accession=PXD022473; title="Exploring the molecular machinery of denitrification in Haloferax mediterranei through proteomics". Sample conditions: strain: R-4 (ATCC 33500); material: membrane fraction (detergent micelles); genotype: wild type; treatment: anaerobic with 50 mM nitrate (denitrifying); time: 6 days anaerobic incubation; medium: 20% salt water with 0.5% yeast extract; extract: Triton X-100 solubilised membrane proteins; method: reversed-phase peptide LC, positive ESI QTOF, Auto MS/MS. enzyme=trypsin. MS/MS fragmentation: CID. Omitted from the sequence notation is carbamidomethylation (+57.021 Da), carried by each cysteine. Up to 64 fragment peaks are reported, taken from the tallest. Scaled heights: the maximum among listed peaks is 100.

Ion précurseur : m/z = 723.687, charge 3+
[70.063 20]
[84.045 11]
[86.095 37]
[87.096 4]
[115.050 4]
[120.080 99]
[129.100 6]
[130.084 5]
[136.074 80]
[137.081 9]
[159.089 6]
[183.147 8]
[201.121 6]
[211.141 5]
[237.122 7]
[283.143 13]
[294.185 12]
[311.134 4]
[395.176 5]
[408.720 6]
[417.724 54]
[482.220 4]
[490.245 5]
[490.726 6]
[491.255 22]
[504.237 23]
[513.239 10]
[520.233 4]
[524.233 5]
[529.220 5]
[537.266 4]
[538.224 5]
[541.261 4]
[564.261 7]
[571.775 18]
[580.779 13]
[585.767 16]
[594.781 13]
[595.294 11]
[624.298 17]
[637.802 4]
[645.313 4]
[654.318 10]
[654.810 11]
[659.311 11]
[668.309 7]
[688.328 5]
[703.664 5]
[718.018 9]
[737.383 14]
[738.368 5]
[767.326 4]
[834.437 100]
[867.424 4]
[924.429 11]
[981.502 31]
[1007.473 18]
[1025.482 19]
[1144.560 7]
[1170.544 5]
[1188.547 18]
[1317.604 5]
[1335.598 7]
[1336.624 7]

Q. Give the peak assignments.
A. immonium P (70.063), immonium E-H2O (84.045), immonium L/I (86.095), GG internal (115.050), immonium F (120.080), y1-NH3 (130.084), immonium Y (136.074), immonium W (159.089), b2 (201.121), y2 (294.185), y7-H2O++ (408.720), y7++ (417.724), y8++ (491.255), b11-H2O++ (504.237), b11++ (513.239), y4-NH3 (520.233), y4 (537.266), PLSNE internal (541.261), b12-H2O++ (585.767), b12++ (594.781), b5 (595.294), y5 (624.298), b13-H2O++ (659.311), b13++ (668.309), PLSNEF internal (688.328), p-NH3+++ (718.018), y6 (737.383), y7 (834.437), b9 (867.424), b10 (924.429), y8 (981.502), b11-H2O (1007.473), b11 (1025.482), y9 (1144.560), b12-H2O (1170.544), b12 (1188.547), b13-H2O (1317.604), b13 (1335.598)

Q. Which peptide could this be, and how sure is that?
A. {"LSWHAGGTGGTYFPLSNEFK": 0.99}

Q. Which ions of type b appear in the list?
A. b2, b5, b9, b10, b11, b12 and b13.

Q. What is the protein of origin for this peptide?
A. C4-dicarboxylate ABC transporter substrate-binding protein (imp, I3R8S8), residues 58 to 77.

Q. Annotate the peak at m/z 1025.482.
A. The peak at m/z 1025.482 belongs to b11, i.e. the first 11 residues (LSWHAGGTGGT), charge 1+.

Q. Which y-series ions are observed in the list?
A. y2, y4, y5, y6, y7, y8 and y9.